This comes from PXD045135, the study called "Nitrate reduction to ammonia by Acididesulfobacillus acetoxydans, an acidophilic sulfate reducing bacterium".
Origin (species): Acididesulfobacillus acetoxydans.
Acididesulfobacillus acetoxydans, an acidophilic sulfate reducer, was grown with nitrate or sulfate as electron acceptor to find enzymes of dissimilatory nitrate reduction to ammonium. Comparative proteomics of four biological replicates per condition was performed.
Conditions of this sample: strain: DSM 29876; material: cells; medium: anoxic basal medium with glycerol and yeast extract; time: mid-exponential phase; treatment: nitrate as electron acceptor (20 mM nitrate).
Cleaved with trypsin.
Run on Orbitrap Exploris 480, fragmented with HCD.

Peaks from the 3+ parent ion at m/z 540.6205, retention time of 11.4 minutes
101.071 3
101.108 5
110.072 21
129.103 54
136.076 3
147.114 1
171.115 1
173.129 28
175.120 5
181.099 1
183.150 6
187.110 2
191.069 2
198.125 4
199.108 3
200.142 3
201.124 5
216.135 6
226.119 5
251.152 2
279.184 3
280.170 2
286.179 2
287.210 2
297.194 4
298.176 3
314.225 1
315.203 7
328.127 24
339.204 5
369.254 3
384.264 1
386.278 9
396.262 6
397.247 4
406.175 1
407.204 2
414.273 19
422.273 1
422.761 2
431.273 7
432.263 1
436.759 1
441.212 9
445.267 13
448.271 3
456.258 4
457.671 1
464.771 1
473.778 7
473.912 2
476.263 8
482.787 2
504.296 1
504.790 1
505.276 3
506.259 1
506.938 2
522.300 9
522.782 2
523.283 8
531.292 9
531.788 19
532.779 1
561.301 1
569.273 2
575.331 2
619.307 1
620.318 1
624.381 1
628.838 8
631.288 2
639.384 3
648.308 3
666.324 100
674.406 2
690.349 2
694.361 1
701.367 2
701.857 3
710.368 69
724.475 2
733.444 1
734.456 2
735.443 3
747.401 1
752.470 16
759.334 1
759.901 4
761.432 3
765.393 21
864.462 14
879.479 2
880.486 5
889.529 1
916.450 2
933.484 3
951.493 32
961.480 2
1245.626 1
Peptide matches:
1) TVYARLPEEEKER [confident, 99%]
PTMs: none; Theoretical neutral mass: 1618.8315 Da; Precursor mass error: +5.0 ppm; Backbone bonds with an ion: 8 of 12; Organism: Acididesulfobacillus acetoxydans
Fragment annotation: 101.11 is Imm-K | 136.08 is Imm-Y | 173.13 is a2 | 175.12 is y1 | 201.12 is b2 | 432.26 is y3 | 473.91 is y11(3+) | 506.26 is y8-H2O(2+) | 506.94 is y12(3+) | 561.30 is y4 | 620.32 is y10-NH3(2+) | 628.84 is y10(2+) | 690.35 is y5 | 701.37 is y11-H2O(2+) | 701.86 is y11-NH3(2+) | 710.37 is y11(2+) | 759.90 is y12(2+) | 916.45 is y7
Looks chimeric with: KSVVPQLHGD/2 at m/z 540.30, with 191.07 is y2 | 216.14 is b2 | 315.20 is b3 | 328.13 is y3 | 414.27 is b4 | 441.21 is y4 | 569.27 is y5 | 639.38 is b6 | 666.32 is y6 | 752.47 is b7 | 765.39 is y7 | 864.46 is y8 | 889.53 is b8 | 951.49 is y9